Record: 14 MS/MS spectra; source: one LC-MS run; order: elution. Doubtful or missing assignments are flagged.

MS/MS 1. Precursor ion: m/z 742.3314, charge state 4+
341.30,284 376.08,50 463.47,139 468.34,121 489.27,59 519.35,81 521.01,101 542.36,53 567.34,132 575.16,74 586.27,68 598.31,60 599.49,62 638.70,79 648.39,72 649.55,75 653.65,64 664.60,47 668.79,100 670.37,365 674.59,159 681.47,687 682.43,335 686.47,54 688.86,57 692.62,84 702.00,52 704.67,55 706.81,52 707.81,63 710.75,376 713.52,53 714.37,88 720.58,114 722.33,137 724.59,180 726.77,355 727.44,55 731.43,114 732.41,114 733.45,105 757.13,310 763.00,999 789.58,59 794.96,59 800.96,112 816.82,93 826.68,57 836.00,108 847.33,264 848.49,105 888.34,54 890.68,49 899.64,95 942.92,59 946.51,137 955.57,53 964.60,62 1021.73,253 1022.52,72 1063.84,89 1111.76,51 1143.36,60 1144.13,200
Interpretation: (+229.16)-THVNPM(+15.99)DEEENEVNHVN(+0.98)GEQENR (0.75); else (+229.16)-THVNPM(+15.99)DEEENEVNHVNGEQEN(+0.98)R (0.10); else (+229.16)-THVNPM(+15.99)DEEENEVNHVNGEQ(+0.98)ENR (0.05)
These differ only in where the modification sits.
Assignments for the leading candidate: 341.30 -> b4^2+; 463.47 -> b6^2+; 468.34 -> b2; 521.01 -> b7^2+; 542.36 -> y9^2+; 567.34 -> b3; 599.49 -> y10^2+; 674.59 -> b15^3+; 681.47 -> b4; 682.43 -> b4 iso1; 713.52 -> y12^2+; 714.37 -> y6-H2O or b10^2+; 732.41 -> y6; 800.96 -> y20^3+; 836.00 -> b12^2+; 847.33 -> y7; 848.49 -> y7 iso1; 899.64 -> y15^2+; 946.51 -> y8; 1021.73 -> y17^2+

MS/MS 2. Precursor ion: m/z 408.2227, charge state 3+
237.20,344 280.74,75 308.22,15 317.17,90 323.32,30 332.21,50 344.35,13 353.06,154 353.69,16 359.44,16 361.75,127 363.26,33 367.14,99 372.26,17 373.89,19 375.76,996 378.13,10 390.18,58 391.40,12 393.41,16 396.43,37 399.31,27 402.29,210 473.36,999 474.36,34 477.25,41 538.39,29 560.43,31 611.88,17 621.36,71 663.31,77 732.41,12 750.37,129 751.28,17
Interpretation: HQPNWSPK(+229.16) (0.95)
Mods: a TMT 6/10/11-plex tag on K8
Precursor error: +0.4 ppm
Assignments: 237.20 -> y2^2+; 280.74 -> y3^2+; 323.32 -> b5-H2O^2+; 332.21 -> b5^2+; 363.26 -> b3; 367.14 -> b6-NH3^2+ or b6-H2O^2+; 375.76 -> b6^2+; 402.29 -> prec-H2O^3+; 473.36 -> y2; 474.36 -> y2 iso1; 477.25 -> b4; 560.43 -> y3; 663.31 -> b5; 750.37 -> b6; 751.28 -> b6 iso1

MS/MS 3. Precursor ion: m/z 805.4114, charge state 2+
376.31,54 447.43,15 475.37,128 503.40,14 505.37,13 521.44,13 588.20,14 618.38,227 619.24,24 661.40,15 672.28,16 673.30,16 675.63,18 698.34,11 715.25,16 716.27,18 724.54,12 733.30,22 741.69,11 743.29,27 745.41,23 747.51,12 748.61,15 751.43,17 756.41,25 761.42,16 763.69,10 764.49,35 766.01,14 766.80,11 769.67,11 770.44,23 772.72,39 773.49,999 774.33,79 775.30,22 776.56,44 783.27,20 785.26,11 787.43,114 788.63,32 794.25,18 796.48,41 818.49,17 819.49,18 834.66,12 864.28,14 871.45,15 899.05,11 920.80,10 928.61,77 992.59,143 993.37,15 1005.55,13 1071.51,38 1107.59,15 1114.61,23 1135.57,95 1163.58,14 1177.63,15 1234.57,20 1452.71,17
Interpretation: (+229.16)-GSEN(+0.98)GTPM(+15.99)DVK(+229.16) (0.99)
Mods: a TMT 6/10/11-plex tag on the N-terminus, deamidation on N4, oxidation on M8 and a TMT 6/10/11-plex tag on K11
Precursor error: +0.7 ppm
Assignments: 376.31 -> y1; 475.37 -> y2 or a3; 618.38 -> b4; 619.24 -> b4 iso1; 776.56 -> b6; 796.48 -> prec-H2O^2+; 992.59 -> y7; 1135.57 -> b9; 1234.57 -> b10

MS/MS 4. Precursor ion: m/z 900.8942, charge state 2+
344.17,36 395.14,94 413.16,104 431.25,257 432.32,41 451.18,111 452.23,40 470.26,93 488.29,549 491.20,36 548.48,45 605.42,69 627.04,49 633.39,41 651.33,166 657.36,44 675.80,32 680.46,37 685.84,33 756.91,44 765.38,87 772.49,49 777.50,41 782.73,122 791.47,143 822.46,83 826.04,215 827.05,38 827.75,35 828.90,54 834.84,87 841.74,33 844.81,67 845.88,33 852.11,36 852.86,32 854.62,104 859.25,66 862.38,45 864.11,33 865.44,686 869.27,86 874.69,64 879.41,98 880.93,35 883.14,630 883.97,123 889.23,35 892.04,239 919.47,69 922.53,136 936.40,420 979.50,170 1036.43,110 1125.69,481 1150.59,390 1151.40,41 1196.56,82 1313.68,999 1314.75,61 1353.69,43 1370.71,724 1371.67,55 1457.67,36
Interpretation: (+229.16)-NM(+15.99)GGPYGGGNYGPGGSGG (0.99)
Mods: a TMT 6/10/11-plex tag on the N-terminus and oxidation on M2
Precursor error: +0.1 ppm
Termini: one end was not made by the enzyme
Assignments: 344.17 -> b1; 413.16 -> y6-H2O; 431.25 -> y6; 432.32 -> y6 iso1; 470.26 -> y7-H2O; 488.29 -> y7; 491.20 -> b2; 605.42 -> b4; 633.39 -> y8-H2O; 651.33 -> y8; 765.38 -> y9; 822.46 -> y10; 862.38 -> y11-NH3; 865.44 -> b6; 879.41 -> y11; 892.04 -> prec-H2O^2+; 919.47 -> y12-NH3; 922.53 -> b7; 936.40 -> y12; 979.50 -> b8; 1036.43 -> b9; 1150.59 -> b10; 1151.40 -> b10 iso1; 1196.56 -> y14; 1313.68 -> b11; 1314.75 -> b11 iso1; 1353.69 -> b12-NH3; 1370.71 -> b12; 1371.67 -> b12 iso1; 1457.67 -> y17

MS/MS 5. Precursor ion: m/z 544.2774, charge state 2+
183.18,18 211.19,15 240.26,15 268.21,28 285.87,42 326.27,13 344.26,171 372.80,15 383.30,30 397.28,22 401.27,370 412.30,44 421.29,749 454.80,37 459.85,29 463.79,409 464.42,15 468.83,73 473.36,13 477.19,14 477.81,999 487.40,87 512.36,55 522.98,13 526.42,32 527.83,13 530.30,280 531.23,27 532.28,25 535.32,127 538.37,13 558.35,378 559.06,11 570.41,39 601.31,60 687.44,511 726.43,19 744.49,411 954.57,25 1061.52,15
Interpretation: (+229.16)-EGAAEGPLD (0.99)
Mods: a TMT 6/10/11-plex tag on the N-terminus
Precursor error: +0.6 ppm
Termini: one end was not made by the enzyme
Assignments: 344.26 -> y3; 383.30 -> y4-H2O; 401.27 -> y4; 487.40 -> b3; 512.36 -> y5-H2O; 530.30 -> y5; 531.23 -> y5 iso1; 535.32 -> prec-H2O^2+; 558.35 -> b4; 601.31 -> y6; 687.44 -> b5; 726.43 -> b6-H2O; 744.49 -> b6; 954.57 -> b8

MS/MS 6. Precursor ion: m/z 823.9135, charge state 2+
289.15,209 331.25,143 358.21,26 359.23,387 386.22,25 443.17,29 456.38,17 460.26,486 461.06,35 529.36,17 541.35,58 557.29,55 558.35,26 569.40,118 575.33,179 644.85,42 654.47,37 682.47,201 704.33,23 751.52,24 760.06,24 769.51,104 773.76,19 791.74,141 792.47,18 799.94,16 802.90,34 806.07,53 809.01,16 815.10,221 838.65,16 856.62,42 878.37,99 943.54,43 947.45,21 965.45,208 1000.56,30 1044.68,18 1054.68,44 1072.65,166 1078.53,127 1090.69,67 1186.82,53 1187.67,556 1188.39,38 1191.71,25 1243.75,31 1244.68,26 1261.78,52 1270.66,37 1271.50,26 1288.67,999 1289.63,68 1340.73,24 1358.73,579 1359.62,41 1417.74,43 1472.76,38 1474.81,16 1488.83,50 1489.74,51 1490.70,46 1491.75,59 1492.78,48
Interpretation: (+229.16)-EPLLSSSENGN(+0.98)GGR (0.65); else (+229.16)-EPLLSSSEN(+0.98)GNGGR (0.35)
These differ only in where the modification sits.
Assignments for the leading candidate: 289.15 -> y3; 331.25 -> a1; 359.23 -> b1; 386.22 -> y4-H2O; 443.17 -> y5-H2O; 456.38 -> b2; 541.35 -> a3; 557.29 -> y6-H2O; 569.40 -> b3; 575.33 -> y6; 644.85 -> y13^2+; 654.47 -> a4; 682.47 -> b4; 704.33 -> y7; 751.52 -> b5-H2O; 769.51 -> b5; 815.10 -> prec-H2O^2+; 856.62 -> b6; 878.37 -> y9; 943.54 -> b7; 947.45 -> y10-H2O; 965.45 -> y10; 1054.68 -> b8-H2O; 1072.65 -> b8; 1078.53 -> y11; 1191.71 -> y12; 1243.75 -> b10; 1244.68 -> b10 iso1; 1270.66 -> y13-H2O; 1271.50 -> y13-H2O iso1; 1288.67 -> y13; 1289.63 -> y13 iso1; 1340.73 -> b11-H2O; 1358.73 -> b11; 1359.62 -> b11 iso1; 1472.76 -> b13

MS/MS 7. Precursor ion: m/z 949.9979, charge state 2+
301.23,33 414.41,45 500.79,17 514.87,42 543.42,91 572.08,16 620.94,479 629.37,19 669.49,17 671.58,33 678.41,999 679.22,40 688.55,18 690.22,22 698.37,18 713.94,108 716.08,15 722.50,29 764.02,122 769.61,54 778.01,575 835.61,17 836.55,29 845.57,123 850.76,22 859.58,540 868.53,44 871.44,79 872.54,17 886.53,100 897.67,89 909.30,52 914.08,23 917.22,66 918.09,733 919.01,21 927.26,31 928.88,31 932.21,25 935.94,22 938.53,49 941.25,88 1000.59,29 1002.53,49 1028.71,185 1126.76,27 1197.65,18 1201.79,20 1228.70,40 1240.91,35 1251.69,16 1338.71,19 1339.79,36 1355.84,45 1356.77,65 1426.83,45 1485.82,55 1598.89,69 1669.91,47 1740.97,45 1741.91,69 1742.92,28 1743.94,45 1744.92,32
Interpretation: (+229.16)-ALEQK(+229.16)PDDAQYY (0.99)
Mods: a TMT 6/10/11-plex tag on the N-terminus and a TMT 6/10/11-plex tag on K5
Precursor error: -0.8 ppm
Termini: one end was not made by the enzyme
Assignments: 301.23 -> b1; 414.41 -> b2; 543.42 -> b3; 620.94 -> b7^2+; 671.58 -> b4; 678.41 -> b8^2+ or y9^2+; 713.94 -> b9^2+; 778.01 -> b10^2+; 859.58 -> b11^2+; 871.44 -> y7; 872.54 -> y7 iso1; 941.25 -> prec-H2O^2+; 1028.71 -> b5; 1228.70 -> y8; 1240.91 -> b7; 1338.71 -> y9-H2O; 1339.79 -> y9-NH3; 1355.84 -> b8; 1356.77 -> y9; 1426.83 -> b9; 1485.82 -> y10; 1598.89 -> y11

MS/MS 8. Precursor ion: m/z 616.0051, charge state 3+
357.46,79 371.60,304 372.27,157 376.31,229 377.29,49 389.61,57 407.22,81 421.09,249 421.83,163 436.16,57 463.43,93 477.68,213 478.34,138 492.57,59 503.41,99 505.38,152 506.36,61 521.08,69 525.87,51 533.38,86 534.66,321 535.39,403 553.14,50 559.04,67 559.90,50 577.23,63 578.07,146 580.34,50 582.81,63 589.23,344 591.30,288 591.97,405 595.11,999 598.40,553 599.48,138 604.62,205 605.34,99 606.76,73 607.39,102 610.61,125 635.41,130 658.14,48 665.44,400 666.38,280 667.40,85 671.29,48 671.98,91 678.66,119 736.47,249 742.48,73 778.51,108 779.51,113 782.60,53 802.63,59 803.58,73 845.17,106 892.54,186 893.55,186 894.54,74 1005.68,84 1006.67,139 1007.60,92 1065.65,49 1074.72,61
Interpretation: (+229.16)-M(+15.99)LN(+0.98)HVLNIC(+57.02)EK(+229.16) (0.95)
Mods: a TMT 6/10/11-plex tag on the N-terminus, oxidation on M1, deamidation on N3, carbamidomethylation on C9 and a TMT 6/10/11-plex tag on K11
Precursor error: +2.2 ppm
Assignments: 371.60 -> b4^2+; 376.31 -> y1; 477.68 -> b6^2+; 503.41 -> y6^2+; 505.38 -> y2; 506.36 -> y2 iso1; 525.87 -> b7-H2O^2+; 534.66 -> b7^2+; 553.14 -> y7^2+; 591.30 -> b8^2+; 605.34 -> b3; 665.44 -> y3; 742.48 -> b4; 778.51 -> y4; 892.54 -> y5; 1005.68 -> y6

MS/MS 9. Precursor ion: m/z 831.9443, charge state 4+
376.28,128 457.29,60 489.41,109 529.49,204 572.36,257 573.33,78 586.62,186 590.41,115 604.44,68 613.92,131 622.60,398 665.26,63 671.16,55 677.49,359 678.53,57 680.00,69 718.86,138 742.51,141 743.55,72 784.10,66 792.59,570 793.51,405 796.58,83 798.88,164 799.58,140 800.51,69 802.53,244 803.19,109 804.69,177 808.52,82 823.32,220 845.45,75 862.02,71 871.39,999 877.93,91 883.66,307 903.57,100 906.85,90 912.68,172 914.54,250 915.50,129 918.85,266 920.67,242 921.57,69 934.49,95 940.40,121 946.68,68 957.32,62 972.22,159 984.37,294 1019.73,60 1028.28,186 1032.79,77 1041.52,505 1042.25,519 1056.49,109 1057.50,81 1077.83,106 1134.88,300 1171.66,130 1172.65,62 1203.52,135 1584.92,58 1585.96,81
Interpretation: (+229.16)-NIDGIGDQEVIK(+229.16)PEN(+0.98)GEHQDSTLK(+229.16) (0.98)
Mods: a TMT 6/10/11-plex tag on the N-terminus, a TMT 6/10/11-plex tag on K12, deamidation on N15 and a TMT 6/10/11-plex tag on K24
Precursor error: +0.8 ppm
Assignments: 376.28 -> y1; 457.29 -> b2; 489.41 -> y2; 529.49 -> y7^2+; 572.36 -> b3; 573.33 -> b3 iso1; 590.41 -> y3; 622.60 -> y9^2+; 677.49 -> y4; 678.53 -> y4 iso1; 718.86 -> y15^3+; 742.51 -> b5; 743.55 -> b5 iso1; 784.10 -> y12-H2O^2+; 792.59 -> y5; 799.58 -> b6; 800.51 -> b6 iso1; 802.53 -> b18^3+; 804.69 -> y17^3+; 871.39 -> b12^2+; 883.66 -> b20^3+; 903.57 -> y6-NH3; 912.68 -> b21^3+ or y21-H2O^3+; 914.54 -> b7; 915.50 -> b7 iso1; 918.85 -> y21^3+; 920.67 -> y6; 921.57 -> y6 iso1; 984.37 -> b14^2+; 1028.28 -> y14^2+; 1032.79 -> b15-H2O^2+; 1041.52 -> b15^2+; 1077.83 -> y15^2+; 1134.88 -> b17^2+; 1171.66 -> b9; 1172.65 -> b9 iso1; 1203.52 -> b18^2+; 1584.92 -> y12

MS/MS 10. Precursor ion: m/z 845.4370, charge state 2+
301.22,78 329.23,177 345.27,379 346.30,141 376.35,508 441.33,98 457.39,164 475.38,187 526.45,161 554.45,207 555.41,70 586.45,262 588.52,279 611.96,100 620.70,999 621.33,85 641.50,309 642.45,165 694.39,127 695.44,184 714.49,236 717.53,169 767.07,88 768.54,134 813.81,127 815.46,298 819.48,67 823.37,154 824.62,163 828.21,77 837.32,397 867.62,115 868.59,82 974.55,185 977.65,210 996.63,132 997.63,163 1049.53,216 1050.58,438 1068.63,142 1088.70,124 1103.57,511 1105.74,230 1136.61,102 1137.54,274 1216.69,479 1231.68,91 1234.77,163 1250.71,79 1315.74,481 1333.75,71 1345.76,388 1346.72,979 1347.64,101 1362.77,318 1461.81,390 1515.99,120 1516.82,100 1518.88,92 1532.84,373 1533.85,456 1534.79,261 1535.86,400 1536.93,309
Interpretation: (+229.16)-PNLSPEEAYDLGR (0.99)
Mods: a TMT 6/10/11-plex tag on the N-terminus
Precursor error: +1.3 ppm
Assignments: 345.27 -> y3; 441.33 -> b2; 526.45 -> a3; 554.45 -> b3; 555.41 -> b3 iso1; 641.50 -> b4; 642.45 -> b4 iso1; 694.39 -> y6; 823.37 -> y7; 837.32 -> prec-NH3^2+; 867.62 -> b6; 868.59 -> b6 iso1; 996.63 -> b7; 1049.53 -> y9; 1050.58 -> b8-NH3; 1136.61 -> y10; 1231.68 -> y11-H2O; 1345.76 -> b10; 1515.99 -> b12; 1516.82 -> b12 iso1

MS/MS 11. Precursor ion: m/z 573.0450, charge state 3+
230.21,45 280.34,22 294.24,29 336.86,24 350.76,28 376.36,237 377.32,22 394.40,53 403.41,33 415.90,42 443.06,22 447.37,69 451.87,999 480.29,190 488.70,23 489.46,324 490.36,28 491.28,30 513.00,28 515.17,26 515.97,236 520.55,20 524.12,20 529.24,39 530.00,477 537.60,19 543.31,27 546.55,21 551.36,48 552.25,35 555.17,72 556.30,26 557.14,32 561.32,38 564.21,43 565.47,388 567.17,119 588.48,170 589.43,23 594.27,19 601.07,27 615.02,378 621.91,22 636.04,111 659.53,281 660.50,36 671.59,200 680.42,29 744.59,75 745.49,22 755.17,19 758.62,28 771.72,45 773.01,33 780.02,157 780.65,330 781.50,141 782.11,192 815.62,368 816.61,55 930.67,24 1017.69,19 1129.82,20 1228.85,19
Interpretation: (+229.16)-K(+229.16)LSDGVAVLK(+229.16) (0.99)
Mods: a TMT 6/10/11-plex tag on the N-terminus, a TMT 6/10/11-plex tag on K1 and a TMT 6/10/11-plex tag on K10
Precursor error: +0.8 ppm
Termini: one end was not made by the enzyme
Assignments: 294.24 -> b1^2+; 376.36 -> y1; 377.32 -> y1 iso1; 394.40 -> b3^2+; 451.87 -> b4^2+; 480.29 -> b5^2+; 489.46 -> y2; 490.36 -> y2 iso1; 530.00 -> b6^2+; 565.47 -> b7^2+; 567.17 -> prec-H2O^3+; 588.48 -> y3; 589.43 -> y3 iso1; 615.02 -> b8^2+; 659.53 -> y4; 660.50 -> y4 iso1; 671.59 -> b9^2+; 758.62 -> y5; 815.62 -> y6; 816.61 -> y6 iso1; 930.67 -> y7; 1017.69 -> y8; 1129.82 -> b7; 1228.85 -> b8

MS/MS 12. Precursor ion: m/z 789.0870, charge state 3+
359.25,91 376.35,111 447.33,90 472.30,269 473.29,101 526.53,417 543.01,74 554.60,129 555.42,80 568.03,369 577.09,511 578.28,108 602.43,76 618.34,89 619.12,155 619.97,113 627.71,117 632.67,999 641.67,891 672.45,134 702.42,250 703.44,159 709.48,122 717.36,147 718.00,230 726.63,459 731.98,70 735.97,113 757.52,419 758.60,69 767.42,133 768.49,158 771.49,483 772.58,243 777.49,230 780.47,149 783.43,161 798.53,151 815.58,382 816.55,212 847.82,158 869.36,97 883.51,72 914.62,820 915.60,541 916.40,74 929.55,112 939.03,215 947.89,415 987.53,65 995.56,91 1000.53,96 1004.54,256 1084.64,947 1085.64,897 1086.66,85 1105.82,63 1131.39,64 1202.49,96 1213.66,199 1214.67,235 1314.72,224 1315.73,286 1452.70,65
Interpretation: (+229.16)-ETIELVHTEPTDVAQ(+0.98)LPSR (0.95)
Mods: a TMT 6/10/11-plex tag on the N-terminus and deamidation on Q15
Precursor error: +0.7 ppm
Assignments: 359.25 -> y3 or b1; 472.30 -> y4; 473.29 -> y4 iso1; 526.53 -> b7^2+; 543.01 -> y10^2+; 577.09 -> b8^2+; 632.67 -> b9-H2O^2+; 641.67 -> b9^2+; 672.45 -> y6; 702.42 -> b4; 726.63 -> y13^2+; 771.49 -> y7; 772.58 -> y7 iso1; 783.43 -> prec-H2O^3+; 815.58 -> b5; 816.55 -> b5 iso1; 847.82 -> b13^2+; 914.62 -> b6; 915.60 -> b6 iso1; 947.89 -> b15^2+; 987.53 -> y9; 1084.64 -> y10; 1213.66 -> y11; 1314.72 -> y12

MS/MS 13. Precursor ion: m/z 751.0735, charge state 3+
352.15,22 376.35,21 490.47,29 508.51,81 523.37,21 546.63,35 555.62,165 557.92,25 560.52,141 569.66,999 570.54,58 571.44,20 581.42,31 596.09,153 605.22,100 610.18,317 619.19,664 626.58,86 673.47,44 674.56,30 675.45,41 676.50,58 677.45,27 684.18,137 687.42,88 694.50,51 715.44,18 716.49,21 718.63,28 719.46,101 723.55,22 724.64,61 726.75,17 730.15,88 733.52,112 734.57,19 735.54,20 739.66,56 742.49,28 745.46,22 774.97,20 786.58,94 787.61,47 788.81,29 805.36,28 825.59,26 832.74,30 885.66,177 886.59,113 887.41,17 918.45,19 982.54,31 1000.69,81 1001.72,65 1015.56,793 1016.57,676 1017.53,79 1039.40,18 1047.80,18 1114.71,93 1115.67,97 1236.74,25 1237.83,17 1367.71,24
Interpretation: (+229.16)-TVVSGLVN(+0.98)HVPLEQMQNR (0.98)
Mods: a TMT 6/10/11-plex tag on the N-terminus and deamidation on N8
Precursor error: -0.3 ppm
Assignments: 508.51 -> y8^2+; 557.92 -> y9^2+; 560.52 -> b9-H2O^2+; 569.66 -> b9^2+; 610.18 -> b10-H2O^2+; 619.19 -> b10^2+; 626.58 -> y10^2+; 673.47 -> b5; 676.50 -> y5; 677.45 -> y5 iso1; 684.18 -> y11^2+; 733.52 -> y12^2+; 786.58 -> b6; 787.61 -> b6 iso1; 805.36 -> y6; 885.66 -> b7; 886.59 -> b7 iso1; 1000.69 -> b8; 1001.72 -> b8 iso1; 1015.56 -> y8; 1114.71 -> y9; 1236.74 -> b10; 1237.83 -> b10 iso1

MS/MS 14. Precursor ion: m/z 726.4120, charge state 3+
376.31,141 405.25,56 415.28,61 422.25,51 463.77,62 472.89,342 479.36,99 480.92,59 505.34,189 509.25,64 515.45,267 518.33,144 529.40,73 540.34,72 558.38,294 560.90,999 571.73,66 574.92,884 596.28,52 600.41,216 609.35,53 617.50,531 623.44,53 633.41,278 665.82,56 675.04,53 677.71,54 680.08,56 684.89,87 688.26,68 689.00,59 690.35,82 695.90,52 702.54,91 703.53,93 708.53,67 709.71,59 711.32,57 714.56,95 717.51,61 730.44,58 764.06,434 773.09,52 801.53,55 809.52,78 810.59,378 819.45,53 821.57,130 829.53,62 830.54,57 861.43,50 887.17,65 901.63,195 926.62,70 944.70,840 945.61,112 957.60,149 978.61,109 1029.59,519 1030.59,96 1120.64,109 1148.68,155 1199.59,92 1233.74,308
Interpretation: (+229.16)-QN(+0.98)GTVVQYLPTLQEK(+229.16) (0.90)
Mods: a TMT 6/10/11-plex tag on the N-terminus, deamidation on N2 and a TMT 6/10/11-plex tag on K15
Precursor error: -0.2 ppm
Assignments: 376.31 -> y1; 472.89 -> y6^2+; 479.36 -> b7^2+; 505.34 -> y2; 529.40 -> y7^2+; 560.90 -> b8^2+; 617.50 -> b9^2+; 633.41 -> y3; 675.04 -> y9^2+; 702.54 -> a5; 730.44 -> b5; 764.06 -> b12-H2O^2+; 773.09 -> b12^2+; 801.53 -> a6; 901.63 -> b14^2+ or y14-H2O^2+; 926.62 -> y6-H2O; 944.70 -> y6; 945.61 -> y6 iso1; 957.60 -> b7; 1120.64 -> b8; 1233.74 -> b9

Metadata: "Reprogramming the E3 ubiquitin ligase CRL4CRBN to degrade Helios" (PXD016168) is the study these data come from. Source organism: Homo sapiens. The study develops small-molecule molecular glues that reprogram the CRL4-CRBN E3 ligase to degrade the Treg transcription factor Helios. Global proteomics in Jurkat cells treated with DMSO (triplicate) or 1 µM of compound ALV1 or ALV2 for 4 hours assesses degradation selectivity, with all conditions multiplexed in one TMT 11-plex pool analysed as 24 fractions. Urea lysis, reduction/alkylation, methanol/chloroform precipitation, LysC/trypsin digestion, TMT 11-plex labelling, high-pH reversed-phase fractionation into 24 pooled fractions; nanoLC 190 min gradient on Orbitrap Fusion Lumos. The sample: run type: fraction series; strain: Jurkat; material: cells; health: T-cell acute lymphoblastic leukemia cell line; time: 4 hours; tmt channels: vehicle (DMSO) x3, ALV1 1 µM, ALV2 1 µM; fraction: 13. Enzyme: trypsin. Fragmentation: CID; instrument: Orbitrap Fusion Lumos. Fragments were measured at unit resolution, so match them within 0.5 m/z.